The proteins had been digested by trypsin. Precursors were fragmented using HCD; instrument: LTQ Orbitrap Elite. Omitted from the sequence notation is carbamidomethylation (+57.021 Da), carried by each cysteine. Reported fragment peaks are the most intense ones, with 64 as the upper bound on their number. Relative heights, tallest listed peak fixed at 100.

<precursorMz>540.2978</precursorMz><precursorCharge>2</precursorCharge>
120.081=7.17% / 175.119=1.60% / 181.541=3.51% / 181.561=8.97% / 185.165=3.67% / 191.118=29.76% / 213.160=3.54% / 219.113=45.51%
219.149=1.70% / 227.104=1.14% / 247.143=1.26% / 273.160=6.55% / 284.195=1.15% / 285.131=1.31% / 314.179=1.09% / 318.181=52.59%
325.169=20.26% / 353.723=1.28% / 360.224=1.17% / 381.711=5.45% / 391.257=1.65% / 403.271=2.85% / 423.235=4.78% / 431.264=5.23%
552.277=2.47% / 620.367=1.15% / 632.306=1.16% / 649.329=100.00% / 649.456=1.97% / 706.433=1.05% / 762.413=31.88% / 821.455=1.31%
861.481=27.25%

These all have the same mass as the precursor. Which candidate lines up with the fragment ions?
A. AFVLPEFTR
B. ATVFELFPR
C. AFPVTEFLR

A
b and y ions that find a matching peak: 11 for A, 1 for B and 3 for C.

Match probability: 99%
What each peak is:
649.329,y5
318.181,b3
219.113,b2
762.413,y6
191.118,a2
861.481,y7
325.169,y5²⁺
120.081,Imm-F
381.711,y6²⁺
431.264,b4
423.235,y3
185.165,internal VL-CO
213.160,internal VL
403.271,a4
552.277,y4
219.149,internal FV-CO
175.119,y1
247.143,internal FV
632.306,y5-NH3
227.104,internal PE